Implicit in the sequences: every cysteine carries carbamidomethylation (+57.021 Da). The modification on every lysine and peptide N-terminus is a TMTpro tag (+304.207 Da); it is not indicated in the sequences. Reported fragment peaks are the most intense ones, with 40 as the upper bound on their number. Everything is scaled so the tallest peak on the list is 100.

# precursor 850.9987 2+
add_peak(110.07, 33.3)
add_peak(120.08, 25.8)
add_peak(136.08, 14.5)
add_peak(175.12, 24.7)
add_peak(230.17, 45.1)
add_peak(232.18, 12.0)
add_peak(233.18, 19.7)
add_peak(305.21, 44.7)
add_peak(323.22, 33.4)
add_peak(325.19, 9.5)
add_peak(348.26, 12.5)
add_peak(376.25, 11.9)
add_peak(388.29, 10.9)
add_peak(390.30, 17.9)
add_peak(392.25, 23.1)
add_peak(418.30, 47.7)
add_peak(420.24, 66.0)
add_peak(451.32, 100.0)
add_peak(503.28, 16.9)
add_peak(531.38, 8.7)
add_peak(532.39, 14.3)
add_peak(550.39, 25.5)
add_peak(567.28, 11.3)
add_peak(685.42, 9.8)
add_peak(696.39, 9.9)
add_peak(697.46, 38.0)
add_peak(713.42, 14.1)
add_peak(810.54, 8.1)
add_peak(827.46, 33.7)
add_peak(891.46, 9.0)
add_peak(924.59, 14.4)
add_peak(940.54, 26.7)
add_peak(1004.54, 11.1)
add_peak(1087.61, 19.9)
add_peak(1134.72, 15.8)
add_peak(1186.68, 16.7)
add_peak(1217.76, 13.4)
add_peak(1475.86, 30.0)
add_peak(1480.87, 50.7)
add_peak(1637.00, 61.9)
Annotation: 451.32: y1+ +K, 550.39: y2+ +V, 697.46: y3+ +F, 810.54: y4+ +I, 924.59: y5+ +N, 1134.72: y7+ +PL, 420.24: b1+ +D, 567.28: b2+ +M(+15.99), 891.46: b5+ +PLN, 1004.54: b6+ +I, 1217.76: y8-CH4SO+, 503.28: b2-CH4SO+, 713.42: b4-CH4SO+, 827.46: b5-CH4SO+, 940.54: b6-CH4SO+, 1087.61: b7-CH4SO+, 1186.68: b8-CH4SO+, 392.25: a1+, 325.19: internal PLN, 120.08: imm(F), 305.21: intact tag
Putative peptide: DM(+15.99)PLNIFVK (confidence 99%)
Formula: C66[13C]14H131N13[15N]4O20S; Calculated mass: 1699.9828 Da; Error: +0.0 ppm; Explained intensity: 54%; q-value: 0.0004; Protein: Protein furry homolog (FRY, Q5TBA9); Order not shown by the fragments: P3-L4

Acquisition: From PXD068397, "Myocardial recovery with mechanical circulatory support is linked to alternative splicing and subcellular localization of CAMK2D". Sample species: Homo sapiens. Cleaved with trypsin. The experiment used Q Exactive HF-X as its mass spectrometer. Fragments with a clear isotope pattern were recalculated as singly charged ions.